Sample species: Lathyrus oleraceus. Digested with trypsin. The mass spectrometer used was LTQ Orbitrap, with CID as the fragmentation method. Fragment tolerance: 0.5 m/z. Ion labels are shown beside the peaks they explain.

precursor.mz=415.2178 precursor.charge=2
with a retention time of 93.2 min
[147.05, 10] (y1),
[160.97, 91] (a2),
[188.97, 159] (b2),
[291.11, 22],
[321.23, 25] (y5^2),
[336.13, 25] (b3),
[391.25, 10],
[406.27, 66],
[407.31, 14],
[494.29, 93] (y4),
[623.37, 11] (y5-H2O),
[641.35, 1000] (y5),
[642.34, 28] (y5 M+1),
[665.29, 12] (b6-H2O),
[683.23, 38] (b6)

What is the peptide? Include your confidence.
GMFSFLK (prob. 0.99)

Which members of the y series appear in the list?
y1, y4 and y5.

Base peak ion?
The peak at m/z 641.35 is y5: the last 5 residues (FSFLK), charge 1+.